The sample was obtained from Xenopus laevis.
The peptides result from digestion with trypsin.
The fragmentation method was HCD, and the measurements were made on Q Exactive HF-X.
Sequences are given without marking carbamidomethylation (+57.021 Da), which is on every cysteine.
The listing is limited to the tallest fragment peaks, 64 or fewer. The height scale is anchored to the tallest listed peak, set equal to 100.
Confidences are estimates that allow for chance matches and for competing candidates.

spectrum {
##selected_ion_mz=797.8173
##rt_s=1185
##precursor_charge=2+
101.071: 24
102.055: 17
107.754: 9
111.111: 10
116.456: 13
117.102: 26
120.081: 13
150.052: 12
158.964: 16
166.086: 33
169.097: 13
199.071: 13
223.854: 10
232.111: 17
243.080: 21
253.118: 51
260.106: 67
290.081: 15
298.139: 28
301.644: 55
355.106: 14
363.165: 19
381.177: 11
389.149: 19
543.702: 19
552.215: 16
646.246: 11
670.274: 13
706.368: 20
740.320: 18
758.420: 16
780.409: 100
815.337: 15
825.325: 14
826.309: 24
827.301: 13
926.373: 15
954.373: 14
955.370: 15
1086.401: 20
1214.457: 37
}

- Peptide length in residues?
  Residues: 13.

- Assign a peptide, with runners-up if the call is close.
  {"VCEPSHDTCQQSF": "almost certain, 99%"}

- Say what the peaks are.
    101.071 immonium Q
  102.055 immonium E
  120.081 immonium F
  166.086 y1
  232.111 a2
  253.118 y2
  260.106 b2
  363.165 y3-H2O
  381.177 y3
  389.149 b3
  543.702 b9^2
  825.325 b7
  926.373 b8
  1086.401 b9
  1214.457 b10

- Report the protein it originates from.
  Snake toxin/toxin-like domain-containing protein (XELAEV_18045668mg, A0A974C165), residues 43 to 55.